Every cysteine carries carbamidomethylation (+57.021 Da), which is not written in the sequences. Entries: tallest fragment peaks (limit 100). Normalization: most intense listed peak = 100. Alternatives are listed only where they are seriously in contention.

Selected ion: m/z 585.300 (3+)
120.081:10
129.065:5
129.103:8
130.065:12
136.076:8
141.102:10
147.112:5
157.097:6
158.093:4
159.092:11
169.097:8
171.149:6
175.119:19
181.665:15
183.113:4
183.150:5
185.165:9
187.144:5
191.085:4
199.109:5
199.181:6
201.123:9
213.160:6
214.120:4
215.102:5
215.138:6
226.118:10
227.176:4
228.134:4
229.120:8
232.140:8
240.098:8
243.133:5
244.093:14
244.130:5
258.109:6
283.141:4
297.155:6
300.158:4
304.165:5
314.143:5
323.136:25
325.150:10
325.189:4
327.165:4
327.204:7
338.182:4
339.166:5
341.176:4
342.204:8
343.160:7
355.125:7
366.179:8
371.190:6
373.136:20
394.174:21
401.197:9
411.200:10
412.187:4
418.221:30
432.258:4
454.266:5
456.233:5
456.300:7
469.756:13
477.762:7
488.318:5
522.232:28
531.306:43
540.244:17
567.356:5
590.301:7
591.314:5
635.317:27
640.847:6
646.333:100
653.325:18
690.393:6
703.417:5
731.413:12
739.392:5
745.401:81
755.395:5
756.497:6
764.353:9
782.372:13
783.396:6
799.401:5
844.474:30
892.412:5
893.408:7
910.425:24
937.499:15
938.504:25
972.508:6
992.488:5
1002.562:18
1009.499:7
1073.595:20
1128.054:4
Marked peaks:
175.12	y1+ +R
232.14	y2+ +G
418.22	y3+ +W
531.31	y4+ +L
646.33	y5+ +D
745.40	y6+ +V
844.47	y7+ +V
412.19	b4+
540.24	b5+ +Q
653.33	b6+ +I
782.37	b7+ +E
910.43	b8+ +Q
1009.50	b9+ +V
158.09	y1-NH3+
401.20	y3-NH3+
477.76	y8-H2O++
755.40	y13-H2O++
323.14	b3-H2O+
394.17	b4-H2O+
522.23	b5-H2O+
635.32	b6-H2O+
764.35	b7-H2O+
892.41	b8-H2O+
893.41	b8-NH3+
992.49	b9-NH3+
199.11	a2+
201.12	DL-CO internal
215.10	VD internal
215.14	IE-CO internal
228.13	QV internal
229.12	DL internal
240.10	EQ-H2O internal
243.13	IE internal
258.11	EQ internal
283.14	PNA internal
327.20	QVV internal
411.20	PNAQ internal
159.09	imm. W
Top hit: EPNAQIEQVVDLWGR
P(correct): 99%
Modified residues: none
Calculated monoisotopic mass: 1752.8795 Da
Bonds covered: 11 of 14
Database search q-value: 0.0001
Source protein: Pup--protein ligase (pafA, P9WNU7)
Protein positions: 294-308
Protein's organism: Mycobacterium tuberculosis
Neutral mass: 1752.878 Da
Order not shown by the fragments: E1-A4

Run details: The sample derives from Mycobacterium tuberculosis H37Rv. Proteins were digested with trypsin. The mass spectrometer used for acquisition was Orbitrap Eclipse.